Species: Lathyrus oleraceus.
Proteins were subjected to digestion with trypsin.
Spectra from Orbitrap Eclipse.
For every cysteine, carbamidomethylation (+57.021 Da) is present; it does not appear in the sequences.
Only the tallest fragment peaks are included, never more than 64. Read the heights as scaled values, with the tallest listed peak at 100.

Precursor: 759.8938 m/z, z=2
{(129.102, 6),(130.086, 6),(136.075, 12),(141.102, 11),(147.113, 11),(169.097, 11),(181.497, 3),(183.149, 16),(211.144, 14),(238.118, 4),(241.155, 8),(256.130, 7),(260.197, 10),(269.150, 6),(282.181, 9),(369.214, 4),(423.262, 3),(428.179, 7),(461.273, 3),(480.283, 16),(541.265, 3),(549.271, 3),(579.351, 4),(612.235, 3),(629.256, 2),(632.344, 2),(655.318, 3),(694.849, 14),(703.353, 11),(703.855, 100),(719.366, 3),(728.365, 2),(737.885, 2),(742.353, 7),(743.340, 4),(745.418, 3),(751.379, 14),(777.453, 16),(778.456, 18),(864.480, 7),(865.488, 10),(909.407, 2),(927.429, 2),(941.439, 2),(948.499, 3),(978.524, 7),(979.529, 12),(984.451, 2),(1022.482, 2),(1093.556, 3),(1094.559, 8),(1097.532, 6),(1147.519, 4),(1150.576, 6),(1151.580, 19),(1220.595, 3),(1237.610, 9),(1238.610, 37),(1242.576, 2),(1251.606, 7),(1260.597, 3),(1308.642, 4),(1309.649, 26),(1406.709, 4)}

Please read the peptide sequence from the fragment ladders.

The precursor ion (m/z 759.8938, charge 2+) has a neutral mass of 1517.773 Da.

y ladder, starting at 19.018 for water plus a proton, read from the C-terminus:
y1 147.113: +128.095 = K
y2 260.197: +113.084 = L/I
y3 423.262: +163.065 = Y
y4 480.283: +57.021 = G
y5 579.351: +99.068 = V
y7 777.453: +198.102 = tentatively P + T, order unknown
y8 864.480: +87.027 = S
y9 978.524: +114.044 = N
y10 1093.556: +115.032 = D
y11 1150.576: +57.020 = G
y12 1237.610: +87.034 = S
y13 1308.642: +71.032 = A
The last y ion falls 210.14 short of MH+, which corresponds to tentatively L/I + P, order unknown

Reading from the N-terminal end, the b series starts at a proton (1.007):
b2 211.144: +210.137 = tentatively L/I + P, order unknown
b3 282.181: +71.037 = A
b4 369.214: +87.033 = S
b6 541.265: +172.051 = tentatively D + G, order unknown

That gives <210.137>ASGDNS<198.102>VGYLK; these steps do not settle the rest. I and L are not distinguished.

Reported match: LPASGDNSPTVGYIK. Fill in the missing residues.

- LP: calculated 210.137, observed 210.137
- PT: calculated 198.100, observed 198.102
Peptide mass: 1517.773 Da (calculated).

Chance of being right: 0.99
Annotated peaks: 147.113 = y1 | 260.197 = y2 | 423.262 = y3 | 480.283 = y4 | 579.351 = y5 | 777.453 = y7 | 864.480 = y8 | 978.524 = y9 | 1093.556 = y10 | 1150.576 = y11 | 1237.610 = y12 | 1308.642 = y13 | 703.353 = y14 2+ | 211.144 = b2 | 282.181 = b3 | 369.214 = b4 | 541.265 = b6 | 129.102 = y1-H2O | 130.086 = y1-NH3 | 1022.482 = b11-NH3 | 1242.576 = b13-NH3 | 183.149 = a2 | 751.379 = precursor-NH3 2+ | 238.118 = int PAS-H2O | 256.130 = int PAS | 428.179 = int PASGD | 136.075 = immonium Y